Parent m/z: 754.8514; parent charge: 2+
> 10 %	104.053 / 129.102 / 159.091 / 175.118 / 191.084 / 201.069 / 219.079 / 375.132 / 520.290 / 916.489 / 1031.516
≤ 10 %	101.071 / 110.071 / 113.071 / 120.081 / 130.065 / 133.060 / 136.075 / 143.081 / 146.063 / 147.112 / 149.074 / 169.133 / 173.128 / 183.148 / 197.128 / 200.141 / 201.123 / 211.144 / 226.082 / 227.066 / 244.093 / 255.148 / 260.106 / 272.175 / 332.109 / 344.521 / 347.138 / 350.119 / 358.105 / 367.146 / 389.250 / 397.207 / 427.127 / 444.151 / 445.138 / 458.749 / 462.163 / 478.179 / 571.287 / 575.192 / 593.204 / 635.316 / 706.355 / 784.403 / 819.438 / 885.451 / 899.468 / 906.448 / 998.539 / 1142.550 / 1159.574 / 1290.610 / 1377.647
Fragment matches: {"y1 +R": 175.12, "y3 +LT": 389.25, "y4 +M": 520.29, "y5 +D": 635.32, "y6 +A": 706.36, "y7 +I": 819.44, "y8 +P": 916.49, "y8++": 458.75, "y9 +D": 1031.52, "y10 +Q": 1159.57, "y11 +M": 1290.61, "y12 +S": 1377.65, "b2 +MS": 219.08, "b3 +M": 350.12, "b4 +Q": 478.18, "b5 +D": 593.20, "y8-NH3": 899.47, "y10-NH3": 1142.55, "y10-H2O++": 571.29, "b2-H2O": 201.07, "b3-H2O": 332.11, "b5-H2O": 575.19, "a2": 191.08, "PI-CO internal": 183.15, "PI internal": 211.14, "QD internal": 244.09, "MQ internal": 260.11, "SMQ internal": 347.14, "MQD internal": 375.13, "DPIA internal": 397.21, "SMQD internal": 462.16, "Q immonium": 101.07, "M immonium": 104.05}
Sequences that fit:
1. MSMQDPIADMLTR (secure)
Modified residues: none | Molecular formula: C61H105N17O21S3 | Calculated mass: 1507.6833 Da | Mass error: +3.3 ppm | Intensity explained: 75% | Bond coverage: 11 of 12 | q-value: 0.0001 | Protein: Small ribosomal subunit protein uS8 (rpsH, P0A7W9) | Location: 1-13

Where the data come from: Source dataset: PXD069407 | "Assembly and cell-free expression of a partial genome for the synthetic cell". Sample details: material: cell-free expression reaction (PURE system); time: 16 h at 37 °C; extract: tryptic digest. The protein sample was treated with trypsin for digestion. Analysis was carried out on Q Exactive.